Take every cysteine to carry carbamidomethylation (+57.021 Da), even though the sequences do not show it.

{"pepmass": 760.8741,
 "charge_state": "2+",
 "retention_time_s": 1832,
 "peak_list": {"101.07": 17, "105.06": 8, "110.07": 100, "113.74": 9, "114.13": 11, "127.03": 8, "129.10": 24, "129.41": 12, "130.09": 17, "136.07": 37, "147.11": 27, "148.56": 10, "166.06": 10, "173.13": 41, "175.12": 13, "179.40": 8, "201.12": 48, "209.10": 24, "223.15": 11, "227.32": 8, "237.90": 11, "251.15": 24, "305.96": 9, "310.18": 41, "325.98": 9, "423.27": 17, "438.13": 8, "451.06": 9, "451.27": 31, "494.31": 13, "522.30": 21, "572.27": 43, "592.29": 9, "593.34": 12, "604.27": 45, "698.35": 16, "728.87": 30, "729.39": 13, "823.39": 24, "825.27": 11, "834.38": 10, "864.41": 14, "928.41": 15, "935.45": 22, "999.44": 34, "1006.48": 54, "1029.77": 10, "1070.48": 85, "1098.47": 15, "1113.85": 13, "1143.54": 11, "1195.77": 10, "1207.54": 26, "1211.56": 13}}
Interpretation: SLLHAADDM(ox)QLYK [near certain, 99%]
Modifications: oxidation on M9
Calculated monoisotopic mass: 1519.7341 Da
Precursor mass error: -0.3 ppm
Intensity explained: 81%
Bonds covered: 9 of 12
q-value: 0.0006
Precursor neutral mass: 1519.734 Da
Peptide ends: one end was not made by the enzyme
Fragment matches: imm. Q = 101.07 | imm. H = 110.07 | y1-H2O = 129.10 | y1-NH3 = 130.09 | imm. Y = 136.07 | y1 = 147.11 | a2 = 173.13 | b2 = 201.12 | int(HA) = 209.10 | int(LH-CO) = 223.15 | int(LH) = 251.15 | y2 = 310.18 | a4 = 423.27 | b4 = 451.27 | a5 = 494.31 | b5 = 522.30 | y10-CH4SO²⁺ = 572.27 | b6 = 593.34 | y10²⁺ = 604.27 | y5 = 698.35 | precursor-CH4SO²⁺ = 728.87 | b8 = 823.39 | y7-CH4SO = 864.41 | y7 = 928.41 | y8-CH4SO = 935.45 | y8 = 999.44 | y9-CH4SO = 1006.48 | y9 = 1070.48 | b10 = 1098.47 | y10-CH4SO = 1143.54 | y10 = 1207.54 | b11 = 1211.56

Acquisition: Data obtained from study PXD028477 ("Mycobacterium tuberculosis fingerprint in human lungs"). Species listed for the study: Homo sapiens and Mycobacterium tuberculosis H37Rv. Recorded for this sample: material: exhaled breath condensate; extract: total protein, trypsin digest. Protein cleavage by trypsin. The instrument in this experiment was Q Exactive HF-X.